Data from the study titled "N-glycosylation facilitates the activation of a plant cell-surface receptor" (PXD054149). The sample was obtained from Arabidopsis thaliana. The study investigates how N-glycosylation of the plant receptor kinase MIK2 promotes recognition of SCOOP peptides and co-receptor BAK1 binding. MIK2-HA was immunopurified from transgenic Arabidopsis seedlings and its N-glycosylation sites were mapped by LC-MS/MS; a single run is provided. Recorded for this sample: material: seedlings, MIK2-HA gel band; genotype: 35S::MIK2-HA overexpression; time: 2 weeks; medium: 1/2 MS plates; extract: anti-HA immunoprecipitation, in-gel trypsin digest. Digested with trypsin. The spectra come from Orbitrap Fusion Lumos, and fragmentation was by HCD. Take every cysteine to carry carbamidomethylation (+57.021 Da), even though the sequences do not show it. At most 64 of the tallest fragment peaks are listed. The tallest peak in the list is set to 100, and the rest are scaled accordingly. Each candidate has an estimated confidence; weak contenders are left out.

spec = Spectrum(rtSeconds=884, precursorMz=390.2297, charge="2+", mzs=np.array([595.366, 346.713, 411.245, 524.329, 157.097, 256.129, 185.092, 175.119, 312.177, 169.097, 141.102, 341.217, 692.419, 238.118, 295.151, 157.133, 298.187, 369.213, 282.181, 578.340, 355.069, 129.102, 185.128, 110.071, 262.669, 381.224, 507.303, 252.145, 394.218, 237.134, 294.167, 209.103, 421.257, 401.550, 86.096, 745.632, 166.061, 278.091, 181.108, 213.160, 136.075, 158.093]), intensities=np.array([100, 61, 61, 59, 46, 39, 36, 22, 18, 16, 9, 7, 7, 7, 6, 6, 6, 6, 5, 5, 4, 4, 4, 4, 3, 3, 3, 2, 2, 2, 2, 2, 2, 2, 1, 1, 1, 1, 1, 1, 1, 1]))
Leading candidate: SPAIVHR
Certainty: 99%
Molecular formula: C34H58N12O9 | Theoretical neutral mass: 778.4450 Da | Backbone bonds with an ion: 6 of 6 | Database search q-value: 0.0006
Fragment ions: 175.119 -> y1, 312.177 -> y2, 411.245 -> y3, 524.329 -> y4, 262.669 -> y4(2+), 595.366 -> y5, 298.187 -> y5(2+), 692.419 -> y6, 346.713 -> y6(2+), 185.092 -> b2, 256.129 -> b3, 369.213 -> b4, 158.093 -> y1-17, 295.151 -> y2-17, 394.218 -> y3-17, 507.303 -> y4-17, 578.340 -> y5-17, 238.118 -> b3-18, 294.167 -> b6-18(2+), 157.097 -> a2, 341.217 -> a4, 381.224 -> parent-18(2+), 141.102 -> internal PA-28, 157.133 -> internal AI-28, 169.097 -> internal PA, 185.128 -> internal AI, 213.160 -> internal IV, 237.134 -> internal VH, 282.181 -> internal PAI, 421.257 -> internal AIVH, 86.096 -> imm(L/I), 110.071 -> imm(H)